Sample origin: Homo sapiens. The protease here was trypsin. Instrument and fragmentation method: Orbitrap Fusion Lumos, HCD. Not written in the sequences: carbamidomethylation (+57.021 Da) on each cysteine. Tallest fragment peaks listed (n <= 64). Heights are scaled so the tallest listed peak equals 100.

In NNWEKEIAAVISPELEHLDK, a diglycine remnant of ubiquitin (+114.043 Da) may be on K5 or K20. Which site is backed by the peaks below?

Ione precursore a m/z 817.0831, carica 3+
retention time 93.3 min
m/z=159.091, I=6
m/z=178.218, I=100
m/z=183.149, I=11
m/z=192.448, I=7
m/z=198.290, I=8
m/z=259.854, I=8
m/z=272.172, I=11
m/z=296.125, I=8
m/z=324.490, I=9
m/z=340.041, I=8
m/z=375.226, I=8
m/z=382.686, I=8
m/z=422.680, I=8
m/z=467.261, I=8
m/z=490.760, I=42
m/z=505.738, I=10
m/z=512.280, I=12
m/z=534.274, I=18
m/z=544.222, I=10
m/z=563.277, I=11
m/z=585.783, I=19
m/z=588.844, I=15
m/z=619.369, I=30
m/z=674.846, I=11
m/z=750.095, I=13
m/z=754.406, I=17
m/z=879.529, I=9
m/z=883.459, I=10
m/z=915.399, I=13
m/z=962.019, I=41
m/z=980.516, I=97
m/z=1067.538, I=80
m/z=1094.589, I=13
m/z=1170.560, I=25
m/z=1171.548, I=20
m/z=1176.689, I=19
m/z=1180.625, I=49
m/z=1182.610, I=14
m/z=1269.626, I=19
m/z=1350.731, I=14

What is seen for y8 at 980.516, y9 at 1067.538 and y10 at 1180.625 fits K5 and does not fit K20. site: K5 | peptide: NNWEK[GG]EIAAVISPELEHLDK.

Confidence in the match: confident
Annotation: 159.091 is Imm-W, 375.226 is y3, 490.760 is y8++, 505.738 is b7-H2O++, 512.280 is y4, 534.274 is y9++, 544.222 is b4, 585.783 is b9++, 754.406 is y6, 883.459 is y7, 915.399 is b6, 980.516 is y8, 1067.538 is y9, 1170.560 is b9, 1180.625 is y10, 1269.626 is b10, 1350.731 is y12